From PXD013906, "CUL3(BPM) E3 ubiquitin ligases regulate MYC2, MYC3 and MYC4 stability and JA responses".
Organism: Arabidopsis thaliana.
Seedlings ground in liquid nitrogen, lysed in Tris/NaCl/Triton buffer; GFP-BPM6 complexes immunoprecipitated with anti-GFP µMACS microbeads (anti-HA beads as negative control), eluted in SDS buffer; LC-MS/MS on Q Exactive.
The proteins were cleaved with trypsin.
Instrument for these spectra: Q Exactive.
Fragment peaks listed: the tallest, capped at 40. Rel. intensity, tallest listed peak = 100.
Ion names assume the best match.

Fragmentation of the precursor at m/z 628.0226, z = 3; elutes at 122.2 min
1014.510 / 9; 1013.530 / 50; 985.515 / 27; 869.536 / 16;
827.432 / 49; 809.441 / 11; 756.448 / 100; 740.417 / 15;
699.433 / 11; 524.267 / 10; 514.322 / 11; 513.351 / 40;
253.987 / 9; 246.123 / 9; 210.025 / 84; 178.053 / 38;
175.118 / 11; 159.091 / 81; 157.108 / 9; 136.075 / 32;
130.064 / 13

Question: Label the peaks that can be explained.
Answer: 513.351 is y4, 699.433 is y5 +W, 756.448 is y6 +G, 869.536 is y7 +I, 514.322 is b4, 740.417 is b6 +PE, 827.432 is b7 +S, 1013.530 is b8 +W, 809.441 is b7-H2O, 159.091 is imm(W)

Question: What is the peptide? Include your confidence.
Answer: RILMPESWIGWPLRK, probability 99%

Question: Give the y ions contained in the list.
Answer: y4, y5, y6 and y7.

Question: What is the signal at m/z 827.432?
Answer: At m/z 827.432 the ion is b7, which denotes the first 7 residues (RILMPES), charge 1+.